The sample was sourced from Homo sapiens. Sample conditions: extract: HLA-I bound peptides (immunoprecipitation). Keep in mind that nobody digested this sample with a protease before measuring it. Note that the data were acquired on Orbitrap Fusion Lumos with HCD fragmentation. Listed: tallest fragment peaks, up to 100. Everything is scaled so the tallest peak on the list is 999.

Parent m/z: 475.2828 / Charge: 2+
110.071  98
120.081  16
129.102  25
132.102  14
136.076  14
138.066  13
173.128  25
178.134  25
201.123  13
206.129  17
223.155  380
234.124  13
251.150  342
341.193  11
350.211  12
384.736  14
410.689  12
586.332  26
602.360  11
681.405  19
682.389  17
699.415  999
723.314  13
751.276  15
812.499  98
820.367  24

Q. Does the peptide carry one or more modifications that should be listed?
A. No, none to report.

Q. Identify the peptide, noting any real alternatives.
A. HLPSRVGAL - 0.90; else HLPQSVRI - 0.05

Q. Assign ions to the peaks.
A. [(110.071, "Imm-H"), (132.102, "y(1)"), (223.155, "a(2)"), (251.150, "b(2)"), (341.193, "internal PSR"), (350.211, "y(7)²⁺"), (602.360, "y(6)"), (681.405, "y(7)-H2O"), (682.389, "y(7)-NH3"), (699.415, "y(7)"), (812.499, "y(8)")]

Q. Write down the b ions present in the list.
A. b2.

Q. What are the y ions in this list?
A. y1, y6, y7 and y8.

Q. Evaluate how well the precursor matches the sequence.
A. The error is +0.6 ppm relative to the theoretical m/z of 475.2825.

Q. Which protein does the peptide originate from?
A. Huntingtin (HTT, P42858), residues 2775 to 2783.